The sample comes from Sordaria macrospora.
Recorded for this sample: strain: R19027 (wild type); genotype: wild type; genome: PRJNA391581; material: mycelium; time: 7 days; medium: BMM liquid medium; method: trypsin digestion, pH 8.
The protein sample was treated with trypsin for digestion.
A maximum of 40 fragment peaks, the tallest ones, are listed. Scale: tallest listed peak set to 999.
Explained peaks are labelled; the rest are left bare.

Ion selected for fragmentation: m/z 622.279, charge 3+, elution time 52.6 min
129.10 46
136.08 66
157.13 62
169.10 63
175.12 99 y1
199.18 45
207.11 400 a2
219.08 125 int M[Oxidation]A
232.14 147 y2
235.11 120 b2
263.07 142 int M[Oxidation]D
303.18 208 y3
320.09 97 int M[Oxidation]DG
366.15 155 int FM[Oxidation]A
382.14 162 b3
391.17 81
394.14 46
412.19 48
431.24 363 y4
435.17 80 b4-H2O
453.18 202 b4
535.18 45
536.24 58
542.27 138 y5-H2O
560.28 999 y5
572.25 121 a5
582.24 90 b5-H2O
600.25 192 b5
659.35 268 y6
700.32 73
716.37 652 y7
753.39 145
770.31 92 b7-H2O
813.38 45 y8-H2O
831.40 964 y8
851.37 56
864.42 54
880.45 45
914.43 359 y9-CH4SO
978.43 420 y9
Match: SFM[Oxidation]AFSTVM[Oxidation]DGVEQAGR [firm, 99%]
Modifications: oxidation on M3 and oxidation on M9 | Chemical formula: C78H121N21O28S2 | Backbone bonds with an ion: 13 of 16 | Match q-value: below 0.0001 | Species: Sordaria macrospora | Observed mass: 1863.815 Da | Order taken from the database: S1-F2, S6-V8